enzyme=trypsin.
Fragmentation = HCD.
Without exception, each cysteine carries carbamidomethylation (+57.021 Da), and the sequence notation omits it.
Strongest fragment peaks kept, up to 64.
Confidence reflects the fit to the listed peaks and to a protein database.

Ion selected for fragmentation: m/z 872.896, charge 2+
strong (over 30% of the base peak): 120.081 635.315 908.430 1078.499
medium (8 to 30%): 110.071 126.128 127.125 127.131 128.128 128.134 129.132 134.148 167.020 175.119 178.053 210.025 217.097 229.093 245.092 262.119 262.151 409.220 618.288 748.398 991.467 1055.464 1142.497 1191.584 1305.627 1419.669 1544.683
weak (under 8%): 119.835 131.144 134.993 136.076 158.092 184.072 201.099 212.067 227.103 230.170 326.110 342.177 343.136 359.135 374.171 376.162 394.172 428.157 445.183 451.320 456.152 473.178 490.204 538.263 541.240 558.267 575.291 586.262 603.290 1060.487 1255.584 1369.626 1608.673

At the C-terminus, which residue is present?
R, that is, arginine.

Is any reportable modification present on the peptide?
Yes, report oxidation on M7.

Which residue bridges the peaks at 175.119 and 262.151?
The gap equals 87.032 and corresponds to serine (S), which has a residue mass of 87.032.

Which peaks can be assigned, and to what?
175.119 (y1 +R), 262.151 (y2 +S), 409.220 (y3 +F), 538.263 (y4 +E), 635.315 (y5 +P), 748.398 (y6 +L), 908.430 (y7 +C), 1055.464 (y8 +M(+15.99)), 1142.497 (y9 +S), 1255.584 (y10 +L), 1369.626 (y11 +N), 262.119 (b2 +FN), 376.162 (b3 +N), 490.204 (b4 +N), 603.290 (b5 +L), 158.092 (y1-NH3), 618.288 (y5-NH3), 991.467 (y8-CH4SO), 1078.499 (y9-CH4SO), 1191.584 (y10-CH4SO), 1305.627 (y11-CH4SO), 1419.669 (y12-CH4SO), 245.092 (b2-NH3), 359.135 (b3-NH3), 473.178 (b4-NH3), 586.262 (b5-NH3), 575.291 (a5), 201.099 (int(NN-CO)), 227.103 (int(PE)), 229.093 (int(NN)), 342.177 (int(NNL)), 343.136 (int(NNN)), 374.171 (int(PEF)), 120.081 (F immonium)

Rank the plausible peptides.
FNNNLSM(+15.99)CLPEFSR
Match confidence: 0.99
Could also be: none

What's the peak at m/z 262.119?
The signal at m/z 262.119 corresponds to b2, namely the first 2 residues (FN), charge 1+.